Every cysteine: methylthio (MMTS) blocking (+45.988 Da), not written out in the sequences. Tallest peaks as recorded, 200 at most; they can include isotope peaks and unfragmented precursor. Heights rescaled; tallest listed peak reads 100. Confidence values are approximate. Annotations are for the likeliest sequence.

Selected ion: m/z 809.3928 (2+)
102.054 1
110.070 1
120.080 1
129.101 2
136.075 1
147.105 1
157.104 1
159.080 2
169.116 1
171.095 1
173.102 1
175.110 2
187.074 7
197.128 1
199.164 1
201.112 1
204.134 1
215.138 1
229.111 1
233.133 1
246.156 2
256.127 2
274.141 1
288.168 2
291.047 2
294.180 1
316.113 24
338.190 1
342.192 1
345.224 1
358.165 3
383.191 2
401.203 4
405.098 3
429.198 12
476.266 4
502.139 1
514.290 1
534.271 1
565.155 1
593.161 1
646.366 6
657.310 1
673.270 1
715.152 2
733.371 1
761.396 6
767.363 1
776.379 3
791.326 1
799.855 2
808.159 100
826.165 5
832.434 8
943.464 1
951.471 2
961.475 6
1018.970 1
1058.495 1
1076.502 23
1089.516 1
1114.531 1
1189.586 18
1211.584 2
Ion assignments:
mz,ion
246.16,y2
345.22,y3
476.27,y4
646.37,y6
761.40,y7
832.43,y8
961.48,y9
1076.50,y10
1189.59,y11
187.07,b2
316.11,b3
429.20,b4
657.31,b6
943.46,y9-H2O
1058.50,y10-H2O
401.20,a4
102.05,imm. E
Best hit: ADEIIDEADGIMVAR, 0.99
Explained intensity: 44%
Cleavages seen: 11 of 14
Precursor neutral mass: 1616.771 Da
Residues whose order the peaks leave open: A1-D2, G10-I11, A14-R15

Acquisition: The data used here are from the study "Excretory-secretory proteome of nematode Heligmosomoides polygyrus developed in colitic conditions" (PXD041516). Sample organism: Heligmosomoides polygyrus bakeri. Proteins were proteolysed with trypsin. Note that the instrument was LTQ Orbitrap Elite.